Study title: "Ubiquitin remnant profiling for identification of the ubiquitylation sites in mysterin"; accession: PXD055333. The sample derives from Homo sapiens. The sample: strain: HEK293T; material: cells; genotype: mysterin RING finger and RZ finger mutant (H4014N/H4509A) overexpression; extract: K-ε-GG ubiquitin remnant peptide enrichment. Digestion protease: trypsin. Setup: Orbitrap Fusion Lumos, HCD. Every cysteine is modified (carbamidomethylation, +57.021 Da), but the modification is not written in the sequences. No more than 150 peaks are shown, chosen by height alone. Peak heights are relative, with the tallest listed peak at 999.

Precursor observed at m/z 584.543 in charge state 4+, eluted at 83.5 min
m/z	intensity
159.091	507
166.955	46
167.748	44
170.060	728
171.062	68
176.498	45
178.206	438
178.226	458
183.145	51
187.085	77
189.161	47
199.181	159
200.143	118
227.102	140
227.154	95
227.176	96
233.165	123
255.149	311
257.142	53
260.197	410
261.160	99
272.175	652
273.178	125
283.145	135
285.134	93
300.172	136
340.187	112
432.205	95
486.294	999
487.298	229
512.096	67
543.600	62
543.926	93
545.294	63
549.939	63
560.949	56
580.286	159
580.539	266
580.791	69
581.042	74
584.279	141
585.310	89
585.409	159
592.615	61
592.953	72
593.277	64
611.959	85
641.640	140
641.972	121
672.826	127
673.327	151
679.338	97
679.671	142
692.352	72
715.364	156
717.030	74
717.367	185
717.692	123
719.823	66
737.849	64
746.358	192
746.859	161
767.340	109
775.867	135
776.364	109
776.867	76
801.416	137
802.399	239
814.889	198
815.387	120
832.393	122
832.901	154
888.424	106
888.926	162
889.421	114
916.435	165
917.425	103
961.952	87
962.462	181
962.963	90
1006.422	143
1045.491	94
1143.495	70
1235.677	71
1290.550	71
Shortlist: {"WLLFFHFGKNENSNDPELK": "99%"}
Mods: none | Calculated mass: 2334.1433 Da | Explained intensity: 61% | Bonds covered: 13 of 18 | Source protein: DnaJ homolog subfamily C member 10 (DNAJC10, Q8IXB1) | Precursor neutral mass: 2334.143 Da
Peaks accounted for: y2 260.197 | y4 486.294 | y6 715.364 | y7 802.399 | y8 916.435 | y9 1045.491 | y12²⁺ 672.826 | y13²⁺ 746.358 | y14²⁺ 814.889 | y14³⁺ 543.600 | y15²⁺ 888.424 | y15³⁺ 592.615 | y16²⁺ 961.952 | y16³⁺ 641.640 | y17³⁺ 679.338 | y18³⁺ 717.030 | b2 300.172 | y13-NH3²⁺ 737.849 | a2 272.175 | precursor-NH3⁴⁺ 580.286 | int LL-CO 199.181 | int PE 227.102 | int LL 227.176 | int LF-CO 233.165 | int FH-CO 257.142 | int LF 261.160 | int FH 285.134 | int PEL 340.187 | int FFH 432.205 | immonium W 159.091 | a2 isotope 273.178 | y4 isotope 487.298 | precursor-NH3⁴⁺ isotope 580.539 | precursor-NH3⁴⁺ 2nd isotope 580.791 | precursor-NH3⁴⁺ 3rd isotope 581.042 | y15³⁺ isotope 592.953 | y16³⁺ isotope 641.972 | y12²⁺ isotope 673.327 | y17³⁺ isotope 679.671 | y18³⁺ isotope 717.367 | y13²⁺ isotope 746.859 | y14²⁺ isotope 815.387 | y15²⁺ isotope 888.926 | y15²⁺ 2nd isotope 889.421 | y16²⁺ isotope 962.462 | y16²⁺ 2nd isotope 962.963